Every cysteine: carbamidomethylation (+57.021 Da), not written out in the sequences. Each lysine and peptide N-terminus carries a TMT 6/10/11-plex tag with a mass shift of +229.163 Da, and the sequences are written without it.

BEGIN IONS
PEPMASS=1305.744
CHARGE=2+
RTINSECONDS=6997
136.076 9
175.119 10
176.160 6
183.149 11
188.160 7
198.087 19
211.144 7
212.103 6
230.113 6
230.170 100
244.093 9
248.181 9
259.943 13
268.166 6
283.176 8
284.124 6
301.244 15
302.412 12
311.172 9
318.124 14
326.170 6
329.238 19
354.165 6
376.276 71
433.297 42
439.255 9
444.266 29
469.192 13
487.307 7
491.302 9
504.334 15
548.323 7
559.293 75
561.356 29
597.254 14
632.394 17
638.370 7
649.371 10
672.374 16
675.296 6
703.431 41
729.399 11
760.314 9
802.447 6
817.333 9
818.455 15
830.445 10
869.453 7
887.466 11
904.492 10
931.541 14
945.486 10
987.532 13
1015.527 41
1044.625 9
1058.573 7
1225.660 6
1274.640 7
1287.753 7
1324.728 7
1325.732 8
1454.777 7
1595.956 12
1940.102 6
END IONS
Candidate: VDDLGTGQPLVELILDAAGQK
Posterior probability: 50%
Alternatives: VDDLGTGQPLVELIIDAAGQK (prob. 50%)
Matched peaks for the first candidate: 376.276 [y1] | 504.334 [y2] | 561.356 [y3] | 632.394 [y4] | 703.431 [y5] | 818.455 [y6] | 931.541 [y7] | 1044.625 [y8] | 1595.956 [y13] | 329.238 [b1] | 444.266 [b2] | 559.293 [b3] | 672.374 [b4] | 729.399 [b5] | 830.445 [b6] | 887.466 [b7] | 1015.527 [b8] | 1225.660 [b10] | 1324.728 [b11] | 487.307 [y2-17] | 869.453 [b7-18] | 301.244 [a1] | 802.447 [a6] | 987.532 [a8] | 183.149 [int. PL-28] | 211.144 [int. PL] | 439.255 [int. PLVE] | 230.170 [tag ion] | 1325.732 [b11 iso1]

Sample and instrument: Species of origin: Synechococcus elongatus PCC 7942 = FACHB-805. The proteins underwent trypsin digestion. The data come from Q Exactive HF.